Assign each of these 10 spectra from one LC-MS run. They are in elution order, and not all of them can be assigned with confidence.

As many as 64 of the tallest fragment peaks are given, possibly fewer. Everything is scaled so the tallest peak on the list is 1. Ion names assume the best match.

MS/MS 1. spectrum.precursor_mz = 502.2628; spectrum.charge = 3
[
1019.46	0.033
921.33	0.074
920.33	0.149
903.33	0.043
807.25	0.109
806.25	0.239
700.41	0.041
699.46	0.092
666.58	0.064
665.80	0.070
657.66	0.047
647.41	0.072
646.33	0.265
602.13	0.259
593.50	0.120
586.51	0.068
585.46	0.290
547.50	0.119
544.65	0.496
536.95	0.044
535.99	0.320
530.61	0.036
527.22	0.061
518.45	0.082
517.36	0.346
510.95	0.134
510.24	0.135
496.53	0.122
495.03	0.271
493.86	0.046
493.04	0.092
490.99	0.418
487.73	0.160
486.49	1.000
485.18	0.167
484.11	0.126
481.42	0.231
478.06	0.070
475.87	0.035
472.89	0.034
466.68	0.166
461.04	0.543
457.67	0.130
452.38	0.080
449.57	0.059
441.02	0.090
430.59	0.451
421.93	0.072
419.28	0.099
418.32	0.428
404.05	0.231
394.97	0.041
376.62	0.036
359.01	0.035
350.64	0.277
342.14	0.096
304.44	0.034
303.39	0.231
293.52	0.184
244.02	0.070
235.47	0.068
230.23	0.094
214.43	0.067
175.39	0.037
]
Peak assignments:
mz,ion
293.52,b3(2+)
303.39,y2
350.64,b4(2+)
404.05,y6(2+)
418.32,y3
419.28,y3 isotope
430.59,b5(2+)
461.04,y7(2+)
486.49,b2
495.03,b6(2+)
496.53,precursor-H2O(3+)
510.24,y8(2+)
517.36,y4
518.45,y4 isotope
544.65,b7(2+)
585.46,b3
586.51,b3 isotope
602.13,b8(2+)
646.33,y5
647.41,y5 isotope
699.46,b4
700.41,b4 isotope
806.25,y6
807.25,y6 isotope
920.33,y7
921.33,y7 isotope
1019.46,y8
Proposed sequence: K[+229.1629]QVNC[+57.0215]EVDQR
ID confidence: strong
Mods: a TMT 6/10/11-plex tag on K1 and carbamidomethylation on C5; Monoisotopic mass: 1503.7667 Da; Protein: Acetyl-CoA carboxylase 1 (Acaca, Q5SWU9); Species: Mus musculus; Residues the ladder does not order: K1-Q2, Q9-R10

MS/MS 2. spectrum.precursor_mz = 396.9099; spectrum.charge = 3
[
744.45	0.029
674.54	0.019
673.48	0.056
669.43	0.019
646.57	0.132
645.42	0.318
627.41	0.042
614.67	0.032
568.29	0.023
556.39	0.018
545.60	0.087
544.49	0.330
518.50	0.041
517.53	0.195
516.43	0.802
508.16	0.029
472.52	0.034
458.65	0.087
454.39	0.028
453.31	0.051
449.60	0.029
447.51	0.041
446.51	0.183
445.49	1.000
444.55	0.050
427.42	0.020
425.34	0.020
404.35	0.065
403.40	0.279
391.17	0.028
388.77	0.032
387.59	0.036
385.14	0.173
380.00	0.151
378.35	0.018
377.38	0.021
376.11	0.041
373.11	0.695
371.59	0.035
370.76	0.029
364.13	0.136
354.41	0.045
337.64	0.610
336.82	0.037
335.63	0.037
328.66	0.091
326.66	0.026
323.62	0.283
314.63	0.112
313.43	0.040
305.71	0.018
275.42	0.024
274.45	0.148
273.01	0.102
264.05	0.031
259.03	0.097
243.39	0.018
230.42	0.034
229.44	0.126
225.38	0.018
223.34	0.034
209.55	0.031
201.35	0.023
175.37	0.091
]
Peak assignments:
mz,ion
175.37,y1
259.03,y4(2+)
273.01,b3(2+)
274.45,y2
323.62,y5(2+)
337.64,b4(2+)
373.11,y6(2+)
403.40,y3
404.35,y3 isotope
445.49,b2
446.51,b2 isotope
458.65,b6(2+)
516.43,y4 or a3
544.49,b3
545.60,b3 isotope
645.42,y5
646.57,y5 isotope
673.48,b4
674.54,b4 isotope
744.45,y6
Proposed sequence: SK[+229.1629]VELEVR
ID confidence: very strong
Mods: a TMT 6/10/11-plex tag on K2; Monoisotopic mass: 1187.7077 Da; Residues the ladder does not order: S1-K2

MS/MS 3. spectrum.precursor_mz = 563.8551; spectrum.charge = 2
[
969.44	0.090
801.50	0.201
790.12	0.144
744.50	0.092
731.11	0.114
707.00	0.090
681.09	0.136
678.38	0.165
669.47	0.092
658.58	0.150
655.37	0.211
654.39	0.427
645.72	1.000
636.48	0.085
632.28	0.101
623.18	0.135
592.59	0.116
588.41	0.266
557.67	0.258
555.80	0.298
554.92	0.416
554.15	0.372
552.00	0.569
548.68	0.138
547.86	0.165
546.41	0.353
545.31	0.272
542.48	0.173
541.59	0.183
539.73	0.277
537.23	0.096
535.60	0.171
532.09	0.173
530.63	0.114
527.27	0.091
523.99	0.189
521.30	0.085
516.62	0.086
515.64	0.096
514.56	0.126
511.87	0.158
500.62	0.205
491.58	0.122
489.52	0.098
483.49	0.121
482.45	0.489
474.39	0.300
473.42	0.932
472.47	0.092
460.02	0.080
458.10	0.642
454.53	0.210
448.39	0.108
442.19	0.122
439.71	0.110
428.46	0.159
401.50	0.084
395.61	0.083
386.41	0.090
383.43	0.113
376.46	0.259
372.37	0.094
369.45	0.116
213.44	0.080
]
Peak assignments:
mz,ion
213.44,b2
376.46,y1
383.43,b4
401.50,y6(2+)
458.10,y7(2+)
473.42,y2
474.39,y2 isotope
482.45,b5
483.49,b5 isotope
514.56,y8(2+)
554.92,precursor-H2O(2+)
588.41,y3
636.48,b7-H2O
645.72,y4
654.39,b7
655.37,b7 isotope
744.50,y5
801.50,y6
Proposed sequence: VLLGVGDPK[+229.1629]
ID confidence: very strong
Mods: a TMT 6/10/11-plex tag on K9; Monoisotopic mass: 1125.6960 Da; Protein: Nucleolar protein 56 (Nop56, Q9D6Z1); Species: Mus musculus; Residues the ladder does not order: none

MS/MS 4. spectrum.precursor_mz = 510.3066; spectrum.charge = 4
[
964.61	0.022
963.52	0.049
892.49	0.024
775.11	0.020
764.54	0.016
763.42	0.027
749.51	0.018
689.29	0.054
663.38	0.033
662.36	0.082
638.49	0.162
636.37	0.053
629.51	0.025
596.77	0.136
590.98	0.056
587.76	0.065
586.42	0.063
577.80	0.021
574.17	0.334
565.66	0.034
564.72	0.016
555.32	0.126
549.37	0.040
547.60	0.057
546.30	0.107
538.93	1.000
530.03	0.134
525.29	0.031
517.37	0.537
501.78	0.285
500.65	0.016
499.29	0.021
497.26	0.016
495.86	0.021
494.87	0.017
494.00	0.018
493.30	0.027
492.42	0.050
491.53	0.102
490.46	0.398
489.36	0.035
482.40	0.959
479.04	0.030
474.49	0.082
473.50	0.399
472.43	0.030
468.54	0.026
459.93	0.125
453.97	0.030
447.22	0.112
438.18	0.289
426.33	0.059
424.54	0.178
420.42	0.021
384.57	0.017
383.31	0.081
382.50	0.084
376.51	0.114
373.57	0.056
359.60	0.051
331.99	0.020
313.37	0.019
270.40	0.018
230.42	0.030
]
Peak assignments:
mz,ion
331.99,b7(2+)
376.51,y1
382.50,b8(2+)
424.54,y3(2+)
438.18,b9-H2O(2+)
447.22,b9(2+)
459.93,y8(3+)
472.43,y2-H2O
482.40,b10(2+)
490.46,y2
491.53,y2 isotope
517.37,b13(3+)
530.03,b11-H2O(2+)
538.93,b11(2+)
549.37,b6
555.32,b14(3+)
574.17,y6(2+)
596.77,b12(2+) or y13(3+)
638.49,y7(2+)
662.36,b7
663.38,b7 isotope
689.29,y8(2+)
763.42,b8
764.54,b8 isotope
775.11,b13(2+)
892.49,b9
963.52,b10
964.61,b10 isotope
Proposed sequence: HLAGLGLTEAIDK[+229.1629]NK[+229.1629]
ID confidence: very strong
Mods: a TMT 6/10/11-plex tag on K13 and a TMT 6/10/11-plex tag on K15; Monoisotopic mass: 2037.1988 Da; Protein: Serpin H1 (Serpinh1, P19324); Species: Mus musculus; Residues the ladder does not order: H1-G6

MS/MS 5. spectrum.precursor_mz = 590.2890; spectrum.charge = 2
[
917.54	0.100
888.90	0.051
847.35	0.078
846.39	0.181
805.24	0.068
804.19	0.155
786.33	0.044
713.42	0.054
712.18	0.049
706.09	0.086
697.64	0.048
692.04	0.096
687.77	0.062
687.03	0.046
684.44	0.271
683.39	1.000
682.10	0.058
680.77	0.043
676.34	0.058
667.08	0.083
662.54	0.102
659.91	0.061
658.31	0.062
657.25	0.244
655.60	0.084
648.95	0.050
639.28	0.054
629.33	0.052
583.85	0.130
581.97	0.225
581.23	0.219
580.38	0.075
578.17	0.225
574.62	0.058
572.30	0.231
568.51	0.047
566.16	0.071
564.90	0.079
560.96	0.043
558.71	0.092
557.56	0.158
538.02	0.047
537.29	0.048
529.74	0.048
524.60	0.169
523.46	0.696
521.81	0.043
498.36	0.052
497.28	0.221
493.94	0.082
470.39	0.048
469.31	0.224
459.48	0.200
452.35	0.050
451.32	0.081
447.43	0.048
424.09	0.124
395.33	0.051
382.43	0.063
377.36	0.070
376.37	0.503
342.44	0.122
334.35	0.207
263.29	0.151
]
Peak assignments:
mz,ion
263.29,b2
334.35,b3
376.37,y1
377.36,y1 isotope
424.09,y4(2+)
459.48,y5(2+)
497.28,b4
498.36,b4 isotope
523.46,y2
524.60,y2 isotope
581.23,precursor-H2O(2+)
629.33,a5
639.28,b5-H2O
657.25,b5
658.31,b5 isotope
683.39,y3
684.44,y3 isotope
786.33,b6-H2O
804.19,b6
805.24,b6 isotope
846.39,y4
847.35,y4 isotope
917.54,y5
Proposed sequence: FDAYC[+57.0215]FK[+229.1629]
ID confidence: strong
Mods: carbamidomethylation on C5 and a TMT 6/10/11-plex tag on K7; Monoisotopic mass: 1178.5633 Da; Protein: Versican core protein (Vcan, Q62059); Species: Mus musculus; Residues the ladder does not order: F1-D2

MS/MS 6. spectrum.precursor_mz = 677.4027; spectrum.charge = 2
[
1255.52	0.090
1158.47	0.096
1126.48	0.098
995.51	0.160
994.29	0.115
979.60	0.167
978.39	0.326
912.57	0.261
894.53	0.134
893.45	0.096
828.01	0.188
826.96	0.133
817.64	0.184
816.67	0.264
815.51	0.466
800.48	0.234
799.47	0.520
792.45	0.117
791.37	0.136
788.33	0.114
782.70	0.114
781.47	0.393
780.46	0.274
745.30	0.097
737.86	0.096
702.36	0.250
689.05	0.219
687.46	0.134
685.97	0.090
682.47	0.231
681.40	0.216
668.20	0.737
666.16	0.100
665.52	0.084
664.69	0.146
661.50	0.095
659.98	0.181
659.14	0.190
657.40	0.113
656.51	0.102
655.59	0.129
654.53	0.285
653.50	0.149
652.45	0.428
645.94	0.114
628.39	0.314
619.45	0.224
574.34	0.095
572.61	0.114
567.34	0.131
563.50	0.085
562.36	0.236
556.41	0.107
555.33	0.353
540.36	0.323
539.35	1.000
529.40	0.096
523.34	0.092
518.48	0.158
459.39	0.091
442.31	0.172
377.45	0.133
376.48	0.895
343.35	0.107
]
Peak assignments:
mz,ion
376.48,y1
377.45,y1 isotope
442.31,b4
539.35,y2
540.36,y2 isotope
555.33,b5
556.41,b5 isotope
652.45,y3
653.50,y3 isotope
668.20,precursor-H2O(2+)
702.36,b6
799.47,y4
800.48,y4 isotope
815.51,b7
816.67,b7 isotope
912.57,y5
978.39,b8
Proposed sequence: VQDVLFLYK[+229.1629]
ID confidence: very strong
Mods: a TMT 6/10/11-plex tag on K9; Monoisotopic mass: 1352.7907 Da; Protein: Protein FAM234A (Fam234a, Q8C0Z1); Species: Mus musculus; Residues the ladder does not order: V1-V4

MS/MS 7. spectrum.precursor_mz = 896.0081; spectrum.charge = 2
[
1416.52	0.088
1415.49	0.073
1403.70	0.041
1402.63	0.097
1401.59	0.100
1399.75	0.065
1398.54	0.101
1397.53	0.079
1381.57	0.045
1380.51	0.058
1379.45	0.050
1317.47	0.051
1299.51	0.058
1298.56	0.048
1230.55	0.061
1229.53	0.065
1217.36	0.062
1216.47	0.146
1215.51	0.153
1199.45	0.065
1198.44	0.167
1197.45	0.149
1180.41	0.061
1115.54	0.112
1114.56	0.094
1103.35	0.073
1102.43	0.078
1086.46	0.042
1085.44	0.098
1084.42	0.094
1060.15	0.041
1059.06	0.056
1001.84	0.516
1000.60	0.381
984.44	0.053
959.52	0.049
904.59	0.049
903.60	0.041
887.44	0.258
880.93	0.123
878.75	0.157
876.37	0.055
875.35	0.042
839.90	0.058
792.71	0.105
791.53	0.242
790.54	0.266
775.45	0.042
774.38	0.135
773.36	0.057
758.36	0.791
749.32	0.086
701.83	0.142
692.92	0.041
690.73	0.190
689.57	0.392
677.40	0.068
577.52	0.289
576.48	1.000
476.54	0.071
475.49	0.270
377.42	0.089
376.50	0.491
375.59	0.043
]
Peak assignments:
mz,ion
376.50,y1
377.42,y1 isotope
475.49,y2
476.54,y2 isotope
576.48,y3
577.52,y3 isotope
677.40,b6
689.57,y4
690.73,y4 isotope
701.83,y11(2+)
758.36,y12(2+)
773.36,b7-H2O
774.38,b7-NH3
775.45,b7-NH3 isotope
790.54,y5
903.60,y6
984.44,b9-NH3
1000.60,y7
1001.84,b9
1102.43,b10
1114.56,y8
1215.51,b11
1216.47,b11 isotope
Proposed sequence: IYIGDDNPLTLTVK[+229.1629]
ID confidence: very strong
Mods: a TMT 6/10/11-plex tag on K14; Monoisotopic mass: 1790.0029 Da; Protein: Integrin alpha-V (Itgav, P43406); Species: Mus musculus; Residues the ladder does not order: I1-Y2, G4-D6

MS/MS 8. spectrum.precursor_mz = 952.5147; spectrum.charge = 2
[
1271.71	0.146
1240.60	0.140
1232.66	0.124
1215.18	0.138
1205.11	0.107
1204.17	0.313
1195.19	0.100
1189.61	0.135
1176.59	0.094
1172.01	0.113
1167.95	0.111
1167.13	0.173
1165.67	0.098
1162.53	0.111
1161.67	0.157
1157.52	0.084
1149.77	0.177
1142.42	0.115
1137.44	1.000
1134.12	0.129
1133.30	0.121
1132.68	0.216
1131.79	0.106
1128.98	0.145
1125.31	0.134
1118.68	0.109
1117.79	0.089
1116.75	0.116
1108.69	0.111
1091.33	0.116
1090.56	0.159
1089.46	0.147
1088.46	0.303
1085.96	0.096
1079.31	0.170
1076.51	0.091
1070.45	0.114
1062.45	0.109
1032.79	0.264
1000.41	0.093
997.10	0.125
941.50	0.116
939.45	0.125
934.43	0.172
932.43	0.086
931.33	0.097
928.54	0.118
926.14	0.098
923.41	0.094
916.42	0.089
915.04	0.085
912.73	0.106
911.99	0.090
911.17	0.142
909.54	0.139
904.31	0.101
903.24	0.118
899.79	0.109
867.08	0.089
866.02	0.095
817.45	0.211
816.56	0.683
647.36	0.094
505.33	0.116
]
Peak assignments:
mz,ion
505.33,y2-H2O
816.56,y5
817.45,y5 isotope
1070.45,b10-H2O
1088.46,b10
1089.46,b10 isotope
Proposed sequence: LDLDLTSDSQPPVFK[+229.1629]
ID confidence: weak

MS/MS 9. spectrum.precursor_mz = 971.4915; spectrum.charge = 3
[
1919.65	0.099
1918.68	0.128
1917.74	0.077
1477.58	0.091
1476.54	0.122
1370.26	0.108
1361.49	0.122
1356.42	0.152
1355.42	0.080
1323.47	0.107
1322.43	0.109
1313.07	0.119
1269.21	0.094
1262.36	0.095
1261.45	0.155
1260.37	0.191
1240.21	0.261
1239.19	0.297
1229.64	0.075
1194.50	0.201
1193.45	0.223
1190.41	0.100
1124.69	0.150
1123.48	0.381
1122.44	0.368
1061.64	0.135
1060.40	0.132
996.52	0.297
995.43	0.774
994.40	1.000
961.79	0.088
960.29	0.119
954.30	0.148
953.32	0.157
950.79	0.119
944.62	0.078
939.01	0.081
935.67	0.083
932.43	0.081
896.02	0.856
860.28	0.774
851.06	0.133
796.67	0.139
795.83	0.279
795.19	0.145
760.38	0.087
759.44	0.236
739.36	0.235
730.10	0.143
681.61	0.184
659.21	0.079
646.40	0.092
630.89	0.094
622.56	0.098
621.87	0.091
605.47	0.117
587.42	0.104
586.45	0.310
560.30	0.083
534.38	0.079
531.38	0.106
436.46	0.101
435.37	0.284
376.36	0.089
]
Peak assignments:
mz,ion
435.37,y3
436.46,y3 isotope
531.38,b3
534.38,y4
605.47,y5
630.89,b10(2+)
646.40,b4
759.44,b5
760.38,b5 isotope
795.83,b13(2+)
851.06,b14-H2O(2+)
860.28,b14(2+)
994.40,y8
995.43,y8 isotope
1060.40,b8
1122.44,y9
1193.45,y10
1194.50,y10 isotope
1260.37,b10
1261.45,b10 isotope
1313.07,y23(2+) or b22(2+)
1322.43,y11
1323.47,y11 isotope
1361.49,b11
1476.54,b12
1477.58,b12 isotope
1917.74,b16
Proposed sequence: [+229.1629]-GMLDIGDESLTDLEAQPYEAVFLR via the M+1 peak
ID confidence: very strong
Mods: a TMT 6/10/11-plex tag on the N-terminus; Monoisotopic mass: 2910.4524 Da; Protein: Endoplasmic reticulum protein SC65 (P3h4, Q8K2B0); Species: Mus musculus; Residues the ladder does not order: G1-L3, G6-E8, S9-L10, P17-E19, F22-R24

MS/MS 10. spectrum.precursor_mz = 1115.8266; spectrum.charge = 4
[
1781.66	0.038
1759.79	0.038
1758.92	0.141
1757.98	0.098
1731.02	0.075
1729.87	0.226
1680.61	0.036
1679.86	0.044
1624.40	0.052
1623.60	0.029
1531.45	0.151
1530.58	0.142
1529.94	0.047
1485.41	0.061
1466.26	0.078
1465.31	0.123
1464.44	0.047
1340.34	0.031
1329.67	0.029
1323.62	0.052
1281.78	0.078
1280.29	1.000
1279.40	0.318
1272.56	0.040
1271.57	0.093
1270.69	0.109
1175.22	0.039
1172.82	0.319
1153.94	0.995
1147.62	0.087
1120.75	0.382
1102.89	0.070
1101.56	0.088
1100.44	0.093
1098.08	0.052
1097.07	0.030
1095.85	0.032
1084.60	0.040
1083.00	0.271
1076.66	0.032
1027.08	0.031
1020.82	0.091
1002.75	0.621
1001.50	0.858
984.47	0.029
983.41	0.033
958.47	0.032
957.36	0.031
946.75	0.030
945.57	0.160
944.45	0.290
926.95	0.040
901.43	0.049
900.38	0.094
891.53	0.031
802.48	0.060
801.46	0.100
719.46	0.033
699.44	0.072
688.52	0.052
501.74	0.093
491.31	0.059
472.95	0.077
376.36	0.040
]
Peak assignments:
mz,ion
376.36,y1
491.31,y2
501.74,y7(2+)
699.44,b5
719.46,y4
944.45,y6
945.57,y6 isotope
983.41,y7-H2O
1001.50,y7
1100.44,y8
1270.69,b21-H2O(2+)
1279.40,b21(2+)
1530.58,y11 or b26(2+)
1679.86,b28(2+)
1729.87,b29(2+)
1757.98,b30(2+)
1781.66,b14
Proposed sequence: [+229.1629]-ALGDIPLSYLC[+57.0215]DFSPQDLHSVPSSVMWLVGPQDLDK[+229.1629] via the M+2 peak
ID confidence: strong
Mods: a TMT 6/10/11-plex tag on the N-terminus, carbamidomethylation on C11 and a TMT 6/10/11-plex tag on K36; Monoisotopic mass: 4457.2693 Da; Protein: Mesothelin (Msln, Q61468); Species: Mus musculus; Residues the ladder does not order: A1-I5, P6-S14, P15-V21, P22-L28, P31-Q32, D33-L34

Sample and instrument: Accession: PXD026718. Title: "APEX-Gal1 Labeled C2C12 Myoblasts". The sample analysed here came from Mus musculus. The study looks for cell-surface interaction partners of the glycan binding protein galectin-1 in mouse myoblasts, since these interactions influence myogenic differentiation. A proximity labeling (APEX) galectin-1 construct biotinylated nearby proteins, which were enriched on streptavidin and quantified by TMT-multiplexed LC-MS/MS. Sample conditions: strain: C2C12; material: myoblast cells; treatment: APEX-galectin-1 proximity labeling; extract: streptavidin enrichment of biotinylated proteins. The digest was prepared with trypsin. The measurements used Orbitrap Fusion as the mass spectrometer and CID for fragmentation. Low-resolution MS/MS; allow 0.5 m/z on fragment masses.